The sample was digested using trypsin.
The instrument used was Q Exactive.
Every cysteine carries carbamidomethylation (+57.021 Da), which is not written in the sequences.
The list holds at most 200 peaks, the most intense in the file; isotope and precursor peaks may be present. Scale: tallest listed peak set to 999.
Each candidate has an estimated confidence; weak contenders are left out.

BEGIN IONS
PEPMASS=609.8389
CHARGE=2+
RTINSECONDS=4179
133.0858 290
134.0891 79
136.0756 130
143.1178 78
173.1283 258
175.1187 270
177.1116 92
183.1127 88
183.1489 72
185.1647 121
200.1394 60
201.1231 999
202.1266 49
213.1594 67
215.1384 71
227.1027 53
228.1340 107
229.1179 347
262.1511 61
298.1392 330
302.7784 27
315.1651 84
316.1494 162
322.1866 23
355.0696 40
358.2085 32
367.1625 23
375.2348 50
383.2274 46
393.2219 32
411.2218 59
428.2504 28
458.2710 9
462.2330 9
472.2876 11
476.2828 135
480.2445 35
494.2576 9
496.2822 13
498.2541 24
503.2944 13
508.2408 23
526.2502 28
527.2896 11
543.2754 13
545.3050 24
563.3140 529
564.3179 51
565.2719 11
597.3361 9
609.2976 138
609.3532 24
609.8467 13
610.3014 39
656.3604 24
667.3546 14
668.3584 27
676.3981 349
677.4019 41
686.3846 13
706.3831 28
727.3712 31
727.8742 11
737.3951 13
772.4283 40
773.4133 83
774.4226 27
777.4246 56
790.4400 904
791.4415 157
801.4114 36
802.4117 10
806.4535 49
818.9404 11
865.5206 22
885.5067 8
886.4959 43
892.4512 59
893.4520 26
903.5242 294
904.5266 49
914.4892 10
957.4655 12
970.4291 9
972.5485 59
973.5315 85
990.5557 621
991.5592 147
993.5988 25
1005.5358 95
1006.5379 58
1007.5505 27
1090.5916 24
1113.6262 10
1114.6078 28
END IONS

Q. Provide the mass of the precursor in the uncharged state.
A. 1217.663 Da; that is (m/z − 1.00728) times 2.

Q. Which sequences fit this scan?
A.
#1 DLSLNLSTLSR, probability 0.99

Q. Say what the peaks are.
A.
  175.12 y1
  262.15 y2
  375.23 y3
  476.28 y4
  563.31 y5
  676.40 y6
  790.44 y7
  903.52 y8
  990.56 y9
  229.12 b2
  316.15 b3
  543.28 b5
  656.36 b6
  358.21 y3-NH3
  458.27 y4-H2O
  545.31 y5-H2O
  772.43 y7-H2O
  773.41 y7-NH3
  885.51 y8-H2O
  886.50 y8-NH3
  972.55 y9-H2O
  973.53 y9-NH3
  298.14 b3-H2O
  411.22 b4-H2O
  526.25 b5-NH3
  201.12 a2
  200.14 internal LN-CO
  215.14 internal TL
  228.13 internal LN
  315.17 internal SLN
  428.25 internal LSLN
  202.13 a2 13C
  564.32 y5 13C
  677.40 y6 13C
  774.42 y7-NH3 13C
  791.44 y7 13C
  904.53 y8 13C
  991.56 y9 13C

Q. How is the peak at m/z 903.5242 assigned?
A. m/z: 903.5242 | Ion: y8 | Description: the last 8 residues (LNLSTLSR), charge 1+

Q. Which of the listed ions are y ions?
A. y1, y2, y3, y4, y5, y6, y7, y8 and y9.

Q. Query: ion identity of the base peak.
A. The ion a2 gives the peak at m/z 201.1231; it corresponds to the first 2 residues (DL), charge 1+, minus CO.

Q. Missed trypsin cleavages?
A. There are none.